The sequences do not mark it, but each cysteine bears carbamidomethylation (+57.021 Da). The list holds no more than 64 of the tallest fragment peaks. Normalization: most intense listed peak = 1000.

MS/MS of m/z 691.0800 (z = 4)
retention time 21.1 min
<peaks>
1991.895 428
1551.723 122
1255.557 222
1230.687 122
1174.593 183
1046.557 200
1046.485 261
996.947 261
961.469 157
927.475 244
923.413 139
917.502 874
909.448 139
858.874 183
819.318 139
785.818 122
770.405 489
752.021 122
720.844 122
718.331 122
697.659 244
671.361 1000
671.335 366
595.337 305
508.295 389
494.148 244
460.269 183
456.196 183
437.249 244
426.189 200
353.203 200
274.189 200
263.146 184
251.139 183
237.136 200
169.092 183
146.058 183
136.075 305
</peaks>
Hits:
1. KELHSSGSTAQENAM(ox)EQFVYAYVR (90%)
Modifications: oxidation on M15; Monoisotopic mass: 2760.2813 Da; Mass error: +3.5 ppm; Intensity explained: 54%; Bonds covered: 11 of 23; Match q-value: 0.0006; Observed mass: 2760.291 Da; Residues whose order the peaks leave open: K1-H4, S5-T9, A10-A14, V23-R24
Fragment annotation: 274.19 y2; 437.25 y3; 671.36 y5; 770.41 y6; 917.50 y7; 1174.59 y9; 508.30 b4; 927.48 b9; 720.84 b14 2+; 858.87 b16 2+; 1991.90 b18; 697.66 b19 3+; 752.02 b20 3+; 909.45 b9-H2O; 136.08 immonium Y

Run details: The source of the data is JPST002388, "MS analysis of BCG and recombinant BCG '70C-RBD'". The study checks expression of a recombinant fusion protein (MPB70 C-terminal region with the SARS-CoV-2 spike receptor-binding domain) in Mycobacterium bovis BCG. Culture filtrate and cell lysate of parental BCG and recombinant BCG 70C-RBD were separated by SDS-PAGE, and bands near 40 and 60 kDa were analysed by LC-MS/MS. Experimental condition: organism: Mycobacterium bovis BCG; medium: Sauton medium; extract: SDS-PAGE gel band, in-gel trypsin digest. The sample was digested using trypsin. Note that the instrument was TripleTOF 5600.